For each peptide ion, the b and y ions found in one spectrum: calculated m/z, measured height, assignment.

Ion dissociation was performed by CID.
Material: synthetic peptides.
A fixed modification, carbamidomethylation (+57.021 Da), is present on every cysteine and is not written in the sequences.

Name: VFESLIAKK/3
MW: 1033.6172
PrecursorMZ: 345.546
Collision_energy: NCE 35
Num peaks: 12
147.113 3 y1
230.168 4 y4 2+
247.144 21 b2
275.208 2 y2
330.226 9 y6 2+
394.747 100 y7 2+
444.763 1 b8 2+
459.329 7 y4
463.219 3 b4
468.282 96 y8 2+
576.303 5 b5
659.445 2 y6

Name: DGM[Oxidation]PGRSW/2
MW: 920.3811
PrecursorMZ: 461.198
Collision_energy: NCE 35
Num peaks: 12
205.097 4 y1
292.129 5 y2
301.656 13 y5 2+
320.091 28 b3
375.174 11 y6 2+
403.684 2 y7 2+
417.144 1 b4
448.230 1 y3
505.252 2 y4
602.305 100 y5
630.266 4 b6
717.298 4 b7

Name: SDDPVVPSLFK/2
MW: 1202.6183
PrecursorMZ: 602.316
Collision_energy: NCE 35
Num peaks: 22
203.066 6 b2
294.181 4 y2
296.179 3 y5 2+
318.093 19 b3
395.247 2 y7 2+
407.265 4 y3
415.146 9 b4
443.773 63 y8 2+
494.297 4 y4
501.287 53 y9 2+
514.214 13 b5
558.800 9 y10 2+
591.350 100 y5
613.283 57 b6
690.419 18 y6
710.336 4 b7
789.487 21 y7
797.368 5 b8
886.540 38 y8
910.452 2 b9
1001.567 11 y9
1057.520 5 b10

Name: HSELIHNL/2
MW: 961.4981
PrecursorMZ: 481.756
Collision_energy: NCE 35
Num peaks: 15
225.098 6 b2
246.145 9 y2
354.141 4 b3
359.188 16 b6 2+
383.204 15 y3
413.227 1 y7 2+
416.209 100 b7 2+
467.225 9 b4
496.288 3 y4
580.309 14 b5
609.372 3 y5
717.368 21 b6
738.414 6 y6
825.446 10 y7
831.411 5 b7